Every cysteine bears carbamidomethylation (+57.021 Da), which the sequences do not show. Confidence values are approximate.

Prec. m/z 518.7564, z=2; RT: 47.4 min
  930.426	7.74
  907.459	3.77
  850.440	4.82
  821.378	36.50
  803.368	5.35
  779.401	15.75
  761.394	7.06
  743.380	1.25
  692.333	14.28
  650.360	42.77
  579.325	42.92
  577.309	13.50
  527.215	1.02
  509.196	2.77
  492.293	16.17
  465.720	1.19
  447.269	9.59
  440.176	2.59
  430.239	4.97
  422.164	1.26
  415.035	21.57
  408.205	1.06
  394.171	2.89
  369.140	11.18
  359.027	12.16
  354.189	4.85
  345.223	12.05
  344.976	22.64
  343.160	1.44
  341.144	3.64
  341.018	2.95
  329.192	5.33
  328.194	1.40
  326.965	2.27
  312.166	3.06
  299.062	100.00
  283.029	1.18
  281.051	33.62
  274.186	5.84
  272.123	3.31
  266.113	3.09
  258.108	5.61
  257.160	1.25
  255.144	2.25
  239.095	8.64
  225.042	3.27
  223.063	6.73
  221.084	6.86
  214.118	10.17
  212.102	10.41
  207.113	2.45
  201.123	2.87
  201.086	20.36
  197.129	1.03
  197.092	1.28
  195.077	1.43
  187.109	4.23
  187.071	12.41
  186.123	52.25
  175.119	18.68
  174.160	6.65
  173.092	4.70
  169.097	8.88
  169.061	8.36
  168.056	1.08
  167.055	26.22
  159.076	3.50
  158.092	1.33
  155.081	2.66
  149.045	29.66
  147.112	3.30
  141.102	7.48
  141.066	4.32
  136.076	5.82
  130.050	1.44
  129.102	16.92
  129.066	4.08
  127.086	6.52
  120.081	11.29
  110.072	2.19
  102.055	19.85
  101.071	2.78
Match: EGAEASFAVR
Reliability: 99%
Modified residues: none
Chemical formula: C44H69N13O16
Calculated mass: 1035.4985 Da
Share of listed intensity explained: 30%
Bond coverage: 9 of 9
Precursor neutral mass: 1035.498 Da
Ions assigned:
175.119,y1
274.186,y2
345.223,y3
492.293,y4
579.325,y5
650.360,y6
779.401,y7
850.440,y8
907.459,y9
187.071,b2
258.108,b3
158.092,y1-NH3
257.160,y2-NH3
328.194,y3-NH3
761.394,y7-H2O
169.061,b2-H2O
369.140,b4-H2O
440.176,b5-H2O
102.055,a1
159.076,a2
272.123,AEA internal
120.081,imm F

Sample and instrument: Digest: trypsin. Instrument used: Q Exactive HF. Fragmentation used: HCD.